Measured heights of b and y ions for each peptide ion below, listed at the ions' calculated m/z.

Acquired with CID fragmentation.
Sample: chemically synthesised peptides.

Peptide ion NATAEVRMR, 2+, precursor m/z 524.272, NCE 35
175.119: 41 "y1", 186.087: 32 "b2", 281.168: 51 "y4^2", 287.135: 14 "b3", 306.159: 33 "y2", 345.689: 3 "y5^2", 358.172: 5 "b4", 371.696: 6 "b7^2"
381.208: 18 "y6^2", 431.732: 58 "y7^2", 437.216: 4 "b8^2", 462.261: 17 "y3", 467.250: 50 "y8^2", 487.215: 36 "b5", 561.329: 100 "y4", 586.283: 6 "b6"
690.372: 32 "y5", 742.384: 37 "b7", 761.409: 37 "y6", 862.456: 32 "y7", 873.425: 64 "b8", 933.493: 1 "y8"

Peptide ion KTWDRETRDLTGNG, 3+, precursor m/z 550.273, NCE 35
190.082: 1 "y2", 230.150: 2 "b2", 247.104: 1 "y3", 266.132: 1 "b4^2", 344.182: 1 "b5^2", 348.151: 1 "y4", 408.704: 2 "b6^2", 416.229: 1 "b3"
417.209: 1 "y8^2", 459.227: 1 "b7^2", 461.235: 5 "y5", 481.731: 3 "y9^2", 531.256: 5 "b4", 537.278: 1 "b8^2", 559.781: 6 "y10^2", 576.262: 1 "y6"
594.791: 12 "b9^2", 617.295: 2 "y11^2", 651.333: 4 "b10^2", 687.357: 1 "b5", 701.857: 19 "b11^2", 710.334: 29 "y12^2", 730.368: 16 "b12^2", 732.363: 1 "y7"
760.858: 100 "y13^2", 787.390: 13 "b13^2", 816.400: 1 "b6", 833.411: 2 "y8", 917.448: 1 "b7", 962.454: 1 "y9", 1073.549: 1 "b8", 1233.582: 1 "y11"

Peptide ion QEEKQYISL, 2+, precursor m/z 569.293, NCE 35
219.134: 100 "y2", 258.108: 5 "b2", 258.127: 5 "b4^2", 322.156: 1 "b5^2", 332.218: 10 "y3", 376.221: 1 "y6^2", 387.151: 4 "b3", 403.688: 3 "b6^2"
440.742: 1 "y7^2", 460.230: 25 "b7^2", 495.281: 91 "y4", 503.746: 67 "b8^2", 505.264: 1 "y8^2", 515.246: 2 "b4", 623.340: 6 "y5", 643.305: 3 "b5"
751.435: 10 "y6", 806.368: 15 "b6", 880.477: 17 "y7", 919.452: 91 "b7", 1006.484: 4 "b8", 1009.520: 1 "y8"

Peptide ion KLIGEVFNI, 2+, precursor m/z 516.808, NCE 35
242.186: 11 "b2", 246.145: 42 "y2", 271.171: 1 "b5^2", 355.270: 49 "b3", 393.213: 42 "y3", 394.239: 12 "b7^2", 412.292: 5 "b4", 451.261: 56 "b8^2"
492.282: 72 "y4", 541.334: 100 "b5", 621.324: 3 "y5", 640.403: 73 "b6", 678.346: 40 "y6", 787.471: 85 "b7", 791.430: 20 "y7", 901.514: 91 "b8"
904.514: 2 "y8"

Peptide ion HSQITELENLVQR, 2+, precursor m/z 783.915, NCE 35
225.098: 6 "b2", 303.178: 5 "y2", 353.157: 11 "b3", 402.246: 12 "y3", 405.211: 1 "b7^2", 436.253: 2 "y7^2", 466.241: 24 "b4", 500.775: 1 "y8^2"
515.330: 10 "y4", 551.299: 1 "y9^2", 567.289: 8 "b5", 583.296: 4 "b10^2", 629.373: 39 "y5", 696.331: 20 "b6", 715.386: 6 "y12^2", 758.416: 40 "y6"
809.415: 18 "b7", 871.500: 48 "y7", 938.458: 20 "b8", 1000.542: 39 "y8", 1052.501: 8 "b9", 1101.590: 100 "y9", 1165.585: 14 "b10", 1214.674: 51 "y10"
1264.653: 15 "b11", 1342.733: 61 "y11", 1392.712: 13 "b12", 1429.765: 29 "y12"

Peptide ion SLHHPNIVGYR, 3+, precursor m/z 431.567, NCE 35
169.595: 1 "y2^2", 175.119: 6 "y1", 198.106: 1 "y3^2", 201.123: 9 "b2", 238.124: 1 "b4^2", 247.640: 5 "y4^2", 286.651: 3 "b5^2", 304.182: 2 "y5^2"
338.182: 12 "y2", 343.672: 22 "b6^2", 361.203: 1 "y6^2", 395.204: 56 "y3", 400.214: 52 "b7^2", 449.748: 11 "b8^2", 475.241: 42 "b4", 478.259: 14 "y8^2"
494.272: 45 "y4", 546.789: 100 "y9^2", 559.791: 2 "b10^2", 572.294: 1 "b5", 603.331: 10 "y10^2", 607.356: 56 "y5", 686.337: 5 "b6", 721.399: 3 "y6"
799.421: 5 "b7", 818.452: 11 "y7", 898.489: 1 "b8", 955.511: 1 "y8"

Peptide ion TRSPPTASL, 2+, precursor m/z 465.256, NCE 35
132.102: 1 "y1", 219.134: 31 "y2", 221.624: 1 "b4^2", 258.156: 11 "b2", 270.150: 1 "b5^2", 290.171: 5 "y3", 320.674: 1 "b6^2", 345.188: 5 "b3"
356.193: 11 "b7^2", 391.219: 46 "y4", 399.709: 100 "b8^2", 414.732: 1 "y8^2", 442.241: 7 "b4", 488.271: 2 "y5", 539.294: 1 "b5", 585.324: 5 "y6"
640.341: 15 "b6", 672.356: 15 "y7", 711.378: 58 "b7", 798.410: 20 "b8", 828.457: 1 "y8"

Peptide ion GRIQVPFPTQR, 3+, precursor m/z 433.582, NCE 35
152.092: 1 "y2^2", 164.111: 1 "b3^2", 175.119: 3 "y1", 214.130: 1 "b2", 228.140: 2 "b4^2", 251.143: 46 "y4^2", 277.674: 30 "b5^2", 303.178: 1 "y2"
326.200: 36 "b6^2", 373.203: 86 "y6^2", 399.735: 100 "b7^2", 404.225: 5 "y3", 422.737: 6 "y7^2", 448.261: 4 "b8^2", 455.272: 8 "b4", 486.767: 1 "y8^2"
501.278: 91 "y4", 543.309: 8 "y9^2", 554.341: 67 "b5", 562.814: 5 "b10^2", 621.359: 1 "y10^2", 648.346: 6 "y5", 651.394: 1 "b6", 745.399: 22 "y6"
798.462: 18 "b7", 844.468: 1 "y7", 895.515: 1 "b8"

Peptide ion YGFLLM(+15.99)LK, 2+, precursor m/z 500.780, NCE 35
147.113: 2 "y1", 221.092: 35 "b2", 260.197: 11 "y2", 317.204: 1 "y5^2", 368.160: 52 "b3", 390.738: 35 "y6^2", 407.232: 37 "y3", 419.249: 2 "y7^2"
481.245: 32 "b4", 520.316: 100 "y4", 594.329: 18 "b5", 633.400: 83 "y5", 741.364: 11 "b6", 780.469: 79 "y6", 837.490: 38 "y7", 854.448: 11 "b7"

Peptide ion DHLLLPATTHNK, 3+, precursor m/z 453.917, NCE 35
131.081: 1 "y2^2", 147.113: 2 "y1", 240.134: 1 "b4^2", 250.135: 3 "y4^2", 253.093: 37 "b2", 261.156: 8 "y2", 296.676: 3 "b5^2", 300.659: 10 "y5^2"
336.177: 5 "y6^2", 345.203: 14 "b6^2", 366.177: 28 "b3", 380.721: 5 "b7^2", 384.704: 74 "y7^2", 398.215: 10 "y3", 431.245: 14 "b8^2", 479.261: 52 "b4"
497.788: 10 "y9^2", 499.262: 15 "y4", 550.298: 6 "b10^2", 554.330: 28 "y10^2", 592.345: 100 "b5", 600.310: 29 "y5", 607.320: 10 "b11^2", 671.347: 13 "y6"
689.398: 1 "b6", 760.435: 7 "b7", 768.400: 19 "y7", 861.483: 1 "b8", 881.484: 1 "y8", 962.531: 1 "b9", 1099.589: 1 "b10"